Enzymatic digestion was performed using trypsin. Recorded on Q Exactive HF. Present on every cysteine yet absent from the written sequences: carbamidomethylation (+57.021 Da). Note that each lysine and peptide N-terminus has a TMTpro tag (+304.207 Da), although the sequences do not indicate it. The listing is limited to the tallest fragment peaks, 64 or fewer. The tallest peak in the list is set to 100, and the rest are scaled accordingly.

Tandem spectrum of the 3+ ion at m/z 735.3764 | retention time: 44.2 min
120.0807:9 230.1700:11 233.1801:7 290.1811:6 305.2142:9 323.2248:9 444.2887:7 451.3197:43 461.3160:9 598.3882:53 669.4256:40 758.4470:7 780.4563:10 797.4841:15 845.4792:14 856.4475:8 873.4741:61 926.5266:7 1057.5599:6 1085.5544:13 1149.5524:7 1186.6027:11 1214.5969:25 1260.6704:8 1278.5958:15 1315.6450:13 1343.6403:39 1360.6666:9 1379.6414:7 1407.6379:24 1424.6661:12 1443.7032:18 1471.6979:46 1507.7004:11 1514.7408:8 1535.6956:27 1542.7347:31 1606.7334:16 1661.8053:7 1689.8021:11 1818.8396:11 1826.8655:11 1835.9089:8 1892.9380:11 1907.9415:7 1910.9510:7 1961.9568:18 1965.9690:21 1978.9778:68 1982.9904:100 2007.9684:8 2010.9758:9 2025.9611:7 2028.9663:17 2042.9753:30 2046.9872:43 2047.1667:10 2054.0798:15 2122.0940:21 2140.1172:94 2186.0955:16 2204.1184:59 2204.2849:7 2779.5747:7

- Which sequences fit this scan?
  1. RPAEDM[+15.9949]EEEQAFK (almost certain, 99%)

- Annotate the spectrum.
  - 120.0807: immonium F
- 305.2142: cleaved tag
- 451.3197: y1
- 461.3160: b1
- 598.3882: y2
- 669.4256: y3
- 758.4470: b4
- 780.4563: y4-NH3
- 797.4841: y4
- 845.4792: a5
- 856.4475: b5-NH3
- 873.4741: b5
- 926.5266: y5
- 1085.5544: b7-CH4SO
- 1149.5524: b7
- 1214.5969: b8-CH4SO
- 1278.5958: b8
- 1343.6403: b9-CH4SO
- 1379.6414: a9
- 1407.6379: b9
- 1471.6979: b10-CH4SO
- 1507.7004: a10
- 1535.6956: b10
- 1542.7347: b11-CH4SO
- 1606.7334: b11
- 1689.8021: b12-CH4SO
- 2204.1184: precursor